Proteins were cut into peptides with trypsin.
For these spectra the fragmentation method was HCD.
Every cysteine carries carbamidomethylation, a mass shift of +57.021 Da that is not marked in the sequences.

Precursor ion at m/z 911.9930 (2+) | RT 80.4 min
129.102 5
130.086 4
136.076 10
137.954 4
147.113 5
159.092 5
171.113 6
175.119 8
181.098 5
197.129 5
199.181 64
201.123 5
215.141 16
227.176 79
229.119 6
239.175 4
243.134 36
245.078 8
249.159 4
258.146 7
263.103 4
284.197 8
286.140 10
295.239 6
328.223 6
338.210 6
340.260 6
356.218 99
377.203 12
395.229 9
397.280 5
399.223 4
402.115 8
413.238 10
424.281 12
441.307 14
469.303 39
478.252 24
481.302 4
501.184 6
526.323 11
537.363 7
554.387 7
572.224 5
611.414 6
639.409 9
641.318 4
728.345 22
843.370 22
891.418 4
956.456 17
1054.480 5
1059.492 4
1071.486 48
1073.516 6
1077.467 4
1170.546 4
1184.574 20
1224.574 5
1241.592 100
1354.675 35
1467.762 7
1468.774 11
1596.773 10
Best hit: LLELLGIDIDSYTTEK
Conf.: 50%
Lower-ranked matches: LLEILGIDIDSYTTEK 50%
Observed mass: 1821.971 Da
Explained peaks for the leading candidate: [(147.11, "y1"), (377.20, "y3"), (478.25, "y4"), (641.32, "y5"), (728.35, "y6"), (843.37, "y7"), (956.46, "y8"), (1071.49, "y9"), (1184.57, "y10"), (1241.59, "y11"), (1354.68, "y12"), (1467.76, "y13"), (227.18, "b2"), (356.22, "b3"), (469.30, "b4"), (639.41, "b6"), (129.10, "y1-18"), (130.09, "y1-17"), (258.15, "y2-18"), (1224.57, "y11-17"), (338.21, "b3-18"), (199.18, "a2"), (328.22, "a3"), (441.31, "a4"), (611.41, "a6"), (171.11, "LG internal"), (201.12, "ID-28 internal"), (215.14, "LE-28 internal"), (229.12, "ID internal"), (243.13, "LE internal"), (284.20, "LLG internal"), (286.14, "GID internal"), (397.28, "LLGI internal"), (399.22, "LGID internal"), (413.24, "ELLG internal"), (136.08, "imm Y"), (1468.77, "y13 13C")]